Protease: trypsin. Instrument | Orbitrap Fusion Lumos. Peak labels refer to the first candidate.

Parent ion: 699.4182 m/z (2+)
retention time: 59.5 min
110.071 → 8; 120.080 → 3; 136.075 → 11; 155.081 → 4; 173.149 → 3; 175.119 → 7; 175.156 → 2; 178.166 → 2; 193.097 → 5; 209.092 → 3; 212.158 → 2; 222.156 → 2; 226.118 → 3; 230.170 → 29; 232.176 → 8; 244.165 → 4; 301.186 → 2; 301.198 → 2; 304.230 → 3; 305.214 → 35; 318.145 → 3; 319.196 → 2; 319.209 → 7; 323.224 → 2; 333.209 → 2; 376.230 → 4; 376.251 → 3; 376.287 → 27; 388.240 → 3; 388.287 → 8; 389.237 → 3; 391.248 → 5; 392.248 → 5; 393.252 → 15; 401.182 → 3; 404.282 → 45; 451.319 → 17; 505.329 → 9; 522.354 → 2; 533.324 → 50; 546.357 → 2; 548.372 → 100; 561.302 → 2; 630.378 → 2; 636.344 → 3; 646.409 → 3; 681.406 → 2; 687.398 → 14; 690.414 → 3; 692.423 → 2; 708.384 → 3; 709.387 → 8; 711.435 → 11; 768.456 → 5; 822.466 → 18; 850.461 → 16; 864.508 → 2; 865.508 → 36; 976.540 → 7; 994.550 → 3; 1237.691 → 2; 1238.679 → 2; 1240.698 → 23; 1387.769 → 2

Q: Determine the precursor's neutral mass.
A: 1396.822 Da [(m/z − 1.00728) × 2].

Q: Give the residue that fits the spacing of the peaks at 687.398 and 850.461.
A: The spacing of 163.063 matches tyrosine (Y), whose residue mass is 163.063.

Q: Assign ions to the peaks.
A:
451.319  y1
548.372  y2
711.435  y3
768.456  y4
865.508  y5
994.550  y6
404.282  b1
533.324  b2
630.378  b3
687.398  b4
850.461  b5
976.540  y6-H2O
376.287  a1
505.329  a2
822.466  a5
690.414  prec-H2O²⁺
155.081  internal PG
318.145  internal PGY
136.075  immonium Y
305.214  cleaved tag

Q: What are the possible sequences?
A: [TMTpro]-VEPGYPK[TMTpro]
Probability correct: 99%

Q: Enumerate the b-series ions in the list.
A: b1, b2, b3, b4 and b5.